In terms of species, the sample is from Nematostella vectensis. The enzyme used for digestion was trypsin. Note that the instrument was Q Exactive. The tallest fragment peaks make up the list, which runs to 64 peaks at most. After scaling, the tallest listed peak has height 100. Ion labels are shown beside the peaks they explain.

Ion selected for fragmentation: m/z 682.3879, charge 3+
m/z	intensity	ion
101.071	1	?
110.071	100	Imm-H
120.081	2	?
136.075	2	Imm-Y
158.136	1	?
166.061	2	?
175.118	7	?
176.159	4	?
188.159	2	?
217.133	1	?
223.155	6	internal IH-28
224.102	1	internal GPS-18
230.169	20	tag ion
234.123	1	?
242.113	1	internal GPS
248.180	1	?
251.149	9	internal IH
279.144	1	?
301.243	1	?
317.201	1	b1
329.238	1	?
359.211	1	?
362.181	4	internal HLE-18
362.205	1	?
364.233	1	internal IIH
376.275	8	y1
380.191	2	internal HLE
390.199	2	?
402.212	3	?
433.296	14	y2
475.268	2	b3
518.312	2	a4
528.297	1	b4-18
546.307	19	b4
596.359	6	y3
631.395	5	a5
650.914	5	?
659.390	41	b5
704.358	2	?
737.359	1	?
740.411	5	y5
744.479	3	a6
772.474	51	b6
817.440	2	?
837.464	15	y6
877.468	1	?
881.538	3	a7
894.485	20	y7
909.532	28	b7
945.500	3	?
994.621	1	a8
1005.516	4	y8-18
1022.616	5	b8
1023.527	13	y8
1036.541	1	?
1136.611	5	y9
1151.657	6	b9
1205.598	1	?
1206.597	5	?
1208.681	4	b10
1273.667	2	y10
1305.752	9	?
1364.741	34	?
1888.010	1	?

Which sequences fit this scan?
[TMT6plex]-SGTAIIHLEGPSGYGK[TMT6plex], very strong